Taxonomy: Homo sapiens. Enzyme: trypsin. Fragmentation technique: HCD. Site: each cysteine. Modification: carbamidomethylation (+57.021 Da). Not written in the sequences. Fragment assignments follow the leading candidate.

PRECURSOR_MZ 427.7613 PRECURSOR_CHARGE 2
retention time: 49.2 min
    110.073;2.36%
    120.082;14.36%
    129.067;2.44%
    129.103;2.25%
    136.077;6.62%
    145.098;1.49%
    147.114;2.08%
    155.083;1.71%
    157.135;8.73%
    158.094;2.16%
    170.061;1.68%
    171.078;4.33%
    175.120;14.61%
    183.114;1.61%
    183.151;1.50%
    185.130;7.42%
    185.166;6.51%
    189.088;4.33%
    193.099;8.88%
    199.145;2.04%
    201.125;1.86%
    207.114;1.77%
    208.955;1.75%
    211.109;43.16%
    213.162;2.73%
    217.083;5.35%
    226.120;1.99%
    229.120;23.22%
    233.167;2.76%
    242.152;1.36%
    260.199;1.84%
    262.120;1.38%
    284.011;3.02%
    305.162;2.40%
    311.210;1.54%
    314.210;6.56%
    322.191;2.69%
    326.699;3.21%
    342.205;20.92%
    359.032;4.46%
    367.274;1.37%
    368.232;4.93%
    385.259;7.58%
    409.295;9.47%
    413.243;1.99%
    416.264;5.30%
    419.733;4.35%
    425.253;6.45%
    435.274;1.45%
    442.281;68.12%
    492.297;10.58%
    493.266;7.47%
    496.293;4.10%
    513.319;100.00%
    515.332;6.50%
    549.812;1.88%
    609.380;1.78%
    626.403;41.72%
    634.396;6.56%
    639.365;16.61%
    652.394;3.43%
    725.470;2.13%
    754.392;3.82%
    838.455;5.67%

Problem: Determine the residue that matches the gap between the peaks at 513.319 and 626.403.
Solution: The gap comes to 113.084. The residue that fits is leucine or isoleucine (L/I), residue mass 113.084.

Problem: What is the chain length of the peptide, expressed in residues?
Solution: 8 residues.

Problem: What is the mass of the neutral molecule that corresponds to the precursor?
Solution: A neutral mass of 853.508 Da follows from (m/z − 1.00728) × 2.

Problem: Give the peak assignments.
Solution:
* 175.12 = y1
* 385.26 = y3
* 442.28 = y4
* 513.32 = y5
* 626.40 = y6
* 725.47 = y7
* 229.12 = b2
* 342.21 = b3
* 413.24 = b4
* 158.09 = y1-NH3
* 368.23 = y3-NH3
* 425.25 = y4-NH3
* 496.29 = y5-NH3
* 609.38 = y6-NH3
* 211.11 = b2-H2O
* 201.13 = a2
* 314.21 = a3
* 129.07 = internal AG
* 155.08 = internal GP
* 157.14 = internal LA-CO
* 185.13 = internal LA
* 185.17 = internal VL-CO
* 213.16 = internal VL
* 226.12 = internal AGP
* 242.15 = internal LAG

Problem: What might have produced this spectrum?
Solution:
#1 (+42.01)-SVLAGPLR 99%

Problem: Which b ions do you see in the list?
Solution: b2, b3 and b4.

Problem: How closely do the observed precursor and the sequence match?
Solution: The calculated m/z comes out at 427.7584, for an error of +6.9 ppm.

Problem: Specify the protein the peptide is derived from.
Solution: DNA-(apurinic or apyrimidinic site) endonuclease 2 (APEX2, Q9UBZ4), residues 458 to 465.